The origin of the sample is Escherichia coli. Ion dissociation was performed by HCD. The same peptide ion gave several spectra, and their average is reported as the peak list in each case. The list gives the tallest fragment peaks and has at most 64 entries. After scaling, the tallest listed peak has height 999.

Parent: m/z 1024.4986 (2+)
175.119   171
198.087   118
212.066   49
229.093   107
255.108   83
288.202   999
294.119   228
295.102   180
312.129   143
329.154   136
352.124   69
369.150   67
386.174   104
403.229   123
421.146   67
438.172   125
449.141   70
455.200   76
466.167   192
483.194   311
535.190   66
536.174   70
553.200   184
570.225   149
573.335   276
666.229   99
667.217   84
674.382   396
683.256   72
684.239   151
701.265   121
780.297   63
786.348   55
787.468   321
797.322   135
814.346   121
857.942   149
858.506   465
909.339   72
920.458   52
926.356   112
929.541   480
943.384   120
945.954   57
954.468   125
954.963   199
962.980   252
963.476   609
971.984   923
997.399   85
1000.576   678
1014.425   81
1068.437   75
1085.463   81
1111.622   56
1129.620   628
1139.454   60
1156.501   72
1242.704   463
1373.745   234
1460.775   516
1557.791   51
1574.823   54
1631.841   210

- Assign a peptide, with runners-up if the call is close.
  NNM[Carbamidomethyl]GNSMLEAAALTGLDLR
Match probability: 0.99

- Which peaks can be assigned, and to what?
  [(175.119, "y1"), (212.066, "b2-NH3"), (229.093, "b2"), (288.202, "y2"), (403.229, "y3"), (573.335, "y5"), (674.382, "y6"), (787.468, "y7"), (858.506, "y8"), (929.541, "y9"), (1000.576, "y10"), (1129.620, "y11"), (1242.704, "y12"), (1373.745, "y13"), (1460.775, "y14"), (1557.791, "y15-NH3"), (1574.823, "y15"), (1631.841, "y16")]